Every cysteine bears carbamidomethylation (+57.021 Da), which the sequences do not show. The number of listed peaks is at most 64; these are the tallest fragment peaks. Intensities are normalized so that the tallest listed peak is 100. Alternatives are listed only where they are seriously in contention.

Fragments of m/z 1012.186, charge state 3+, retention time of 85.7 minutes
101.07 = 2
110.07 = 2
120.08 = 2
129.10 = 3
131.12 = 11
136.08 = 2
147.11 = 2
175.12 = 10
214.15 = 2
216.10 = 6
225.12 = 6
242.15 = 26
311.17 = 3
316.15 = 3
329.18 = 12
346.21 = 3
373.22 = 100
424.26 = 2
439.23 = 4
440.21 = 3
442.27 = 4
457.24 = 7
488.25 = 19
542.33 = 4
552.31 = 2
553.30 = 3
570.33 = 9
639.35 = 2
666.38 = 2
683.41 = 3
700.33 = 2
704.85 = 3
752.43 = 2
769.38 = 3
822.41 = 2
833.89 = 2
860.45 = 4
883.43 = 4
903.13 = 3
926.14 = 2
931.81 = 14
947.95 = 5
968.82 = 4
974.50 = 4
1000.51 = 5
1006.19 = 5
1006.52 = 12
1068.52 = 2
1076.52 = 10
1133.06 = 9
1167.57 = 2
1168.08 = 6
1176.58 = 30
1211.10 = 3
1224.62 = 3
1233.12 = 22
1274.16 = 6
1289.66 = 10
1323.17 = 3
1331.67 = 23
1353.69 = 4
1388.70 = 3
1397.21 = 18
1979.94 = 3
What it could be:
* LQSQLLSLEKEVEEYKNFRPDDPTR [99%]
Modifications: none; Monoisotopic mass: 3033.5407 Da; Intensity explained: 86%; Bonds covered: 17 of 24
Identified fragments: {"imm. Q": 101.07, "imm. F": 120.08, "imm. Y": 136.08, "y_1": 175.12, "a_2": 214.15, "internal-QS": 216.10, "b_2-NH3": 225.12, "b_2": 242.15, "b_3-H2O": 311.17, "b_3": 329.18, "y_3": 373.22, "b_4-H2O": 439.23, "b_4-NH3": 440.21, "internal-SQLL": 442.27, "b_4": 457.24, "y_4": 488.25, "a_5": 542.33, "b_5-H2O": 552.31, "b_5-NH3": 553.30, "b_5": 570.33, "b_6-NH3": 666.38, "b_6": 683.41, "y_6": 700.33, "y_11++": 704.85, "b_7-H2O": 752.43, "y_12++": 769.38, "y_13++": 833.89, "y_14++": 883.43, "y_23+++": 931.81, "y_15++": 947.95, "y_24+++": 974.50, "precursor-H2O+++": 1006.19, "precursor-NH3+++": 1006.52, "y_17++": 1076.52, "y_18++": 1133.06, "y_19-H2O++": 1167.57, "y_19++": 1176.58, "y_20++": 1233.12, "b_21++": 1274.16, "y_21++": 1289.66, "b_22++": 1331.67, "y_22++": 1353.69, "y_23-NH3++": 1388.70, "y_23++": 1397.21}

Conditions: Organism: Homo sapiens. Sample conditions: material: bladder tissue; method: LC-MS/MS, Q Exactive HF. Protein cleavage by trypsin. Peptide fragmentation: HCD.